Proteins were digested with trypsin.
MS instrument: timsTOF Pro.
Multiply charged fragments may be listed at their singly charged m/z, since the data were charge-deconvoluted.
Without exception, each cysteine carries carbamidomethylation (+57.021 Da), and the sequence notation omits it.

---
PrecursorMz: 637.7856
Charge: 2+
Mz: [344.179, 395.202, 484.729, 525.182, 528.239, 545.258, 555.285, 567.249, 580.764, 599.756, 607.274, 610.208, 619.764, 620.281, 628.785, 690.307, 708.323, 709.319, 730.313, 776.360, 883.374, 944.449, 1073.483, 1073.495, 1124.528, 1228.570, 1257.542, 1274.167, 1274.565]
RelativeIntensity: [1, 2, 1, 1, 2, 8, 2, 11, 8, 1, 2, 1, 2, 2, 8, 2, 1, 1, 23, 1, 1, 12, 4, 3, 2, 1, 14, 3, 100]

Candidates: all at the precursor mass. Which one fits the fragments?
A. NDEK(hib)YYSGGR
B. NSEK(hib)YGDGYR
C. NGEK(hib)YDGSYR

Answer: B (NSEK(hib)YGDGYR). The matched b and y ions number 1 for A, 8 for B and 1 for C.

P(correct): 0.90
Fragment annotation: 1274.565 [precursor], 730.313 [y6], 944.449 [y7], 567.249 [y5], 580.764 [y9 2+], 545.258 [b4], 628.785 [precursor-H2O 2+], 1073.495 [y8], 395.202 [y3], 528.239 [b4-NH3], 690.307 [b5-H2O], 708.323 [b5]